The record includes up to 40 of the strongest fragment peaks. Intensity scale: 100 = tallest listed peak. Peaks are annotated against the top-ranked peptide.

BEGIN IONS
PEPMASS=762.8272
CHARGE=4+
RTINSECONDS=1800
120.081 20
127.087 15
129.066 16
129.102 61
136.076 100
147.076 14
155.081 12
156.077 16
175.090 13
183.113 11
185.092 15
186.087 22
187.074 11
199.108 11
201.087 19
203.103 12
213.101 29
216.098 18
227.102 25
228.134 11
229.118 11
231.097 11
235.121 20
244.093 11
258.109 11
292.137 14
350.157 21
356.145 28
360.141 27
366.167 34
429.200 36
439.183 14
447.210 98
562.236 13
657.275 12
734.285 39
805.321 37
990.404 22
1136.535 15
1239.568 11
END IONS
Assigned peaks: y1 +H at 156.077, y2 +G at 213.101, y3 +H at 350.157, y4 +P at 447.210, y5 +D at 562.236, y7 +GD at 734.285, y8 +A at 805.321, y10 +GQ at 990.404, b2 +AG at 129.066, b3 +V at 228.134, b12 at 1239.568, y4-H2O at 429.200, int GQ at 186.087, int PE-CO at 199.108, int EA at 201.087, int ET-CO at 203.103, int SQ at 216.098, int PE at 227.102, int ET at 231.097, int PH at 235.121, int GDA at 244.093, int PEE at 356.145, int EET at 360.141, int PEETEA at 657.275, imm F at 120.081, imm Y at 136.076
Candidates, best first:
- AGVGDASQFDKYPEETEAYGQAGDDPHGH, 0.90
Mods: none | Molecular formula: C130H182N36O50 | Precursor mass error: -0.3 ppm | Intensity explained: 73% | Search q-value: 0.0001 | Measured neutral mass: 3047.280 Da | Stretches of unproven order: A1-G2, G4-Y12, P13-Y19, G20-Q21, G23-D24

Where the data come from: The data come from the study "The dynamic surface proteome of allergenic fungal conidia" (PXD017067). The study profiles surface-exposed and secreted proteins of allergenic fungal conidia by trypsin shaving, comparing the Aspergillus fumigatus surface proteome across growth temperatures and germination stages, and extends the comparison to Alternaria alternata, Penicillium rubens and Cladosporium herbarum. Sample conditions: organism: Alternaria alternata; material: resting conidia. Peptides were produced with trypsin as the protease. Source instrument: Q Exactive.